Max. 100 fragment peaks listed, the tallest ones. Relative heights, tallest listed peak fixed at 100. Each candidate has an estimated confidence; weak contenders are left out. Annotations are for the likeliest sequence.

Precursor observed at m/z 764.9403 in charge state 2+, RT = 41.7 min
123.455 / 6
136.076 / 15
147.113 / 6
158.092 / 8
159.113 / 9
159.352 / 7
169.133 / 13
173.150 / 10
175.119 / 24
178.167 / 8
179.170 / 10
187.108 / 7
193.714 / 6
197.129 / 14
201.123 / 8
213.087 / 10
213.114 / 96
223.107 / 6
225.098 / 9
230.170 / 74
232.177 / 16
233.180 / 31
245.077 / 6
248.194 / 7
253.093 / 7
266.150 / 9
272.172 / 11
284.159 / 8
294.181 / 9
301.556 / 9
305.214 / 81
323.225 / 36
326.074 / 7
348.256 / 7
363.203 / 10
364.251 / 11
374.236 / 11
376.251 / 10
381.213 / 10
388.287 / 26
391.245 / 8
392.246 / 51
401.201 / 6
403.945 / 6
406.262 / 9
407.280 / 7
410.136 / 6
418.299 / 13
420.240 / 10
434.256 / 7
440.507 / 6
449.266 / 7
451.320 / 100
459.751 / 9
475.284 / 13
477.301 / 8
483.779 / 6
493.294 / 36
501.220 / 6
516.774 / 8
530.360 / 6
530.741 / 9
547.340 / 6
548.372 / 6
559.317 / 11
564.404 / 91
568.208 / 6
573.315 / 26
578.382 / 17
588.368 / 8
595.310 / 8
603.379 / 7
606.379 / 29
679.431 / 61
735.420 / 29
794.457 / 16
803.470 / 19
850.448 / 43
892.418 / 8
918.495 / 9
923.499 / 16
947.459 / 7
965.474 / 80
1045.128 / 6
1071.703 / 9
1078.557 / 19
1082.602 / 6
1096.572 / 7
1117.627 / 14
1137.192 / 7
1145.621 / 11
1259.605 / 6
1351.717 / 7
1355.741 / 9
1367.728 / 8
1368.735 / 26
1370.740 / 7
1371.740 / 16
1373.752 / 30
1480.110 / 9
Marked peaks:
y1 451.320
y2 564.404
y3 679.431
y4 794.457
y5 923.499
b1 392.246
b2 493.294
b3 606.379
b4 735.420
b5 850.448
b6 965.474
b7 1078.557
b2-H2O 475.284
b3-H2O 588.368
b6-H2O 947.459
a1 364.251
a3 578.382
intact tag 305.214
Candidate peptides:
1) [+304.2071]-STIEDDLK[+304.2071]: 80%
2) [+304.2071]-STLEDDLK[+304.2071]: 20%
These differ only by I and L, which have the same mass.

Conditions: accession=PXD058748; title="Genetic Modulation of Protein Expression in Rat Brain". The sample under study is from Rattus norvegicus. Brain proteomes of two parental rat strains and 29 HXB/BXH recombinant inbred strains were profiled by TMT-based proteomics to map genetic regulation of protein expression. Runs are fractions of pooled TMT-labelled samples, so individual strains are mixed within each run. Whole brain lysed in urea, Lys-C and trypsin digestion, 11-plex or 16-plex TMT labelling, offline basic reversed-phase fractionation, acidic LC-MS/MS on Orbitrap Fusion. Conditions of this sample: material: whole brain. Proteolysis was carried out with trypsin. Spectra from Orbitrap Fusion, fragmentation method HCD.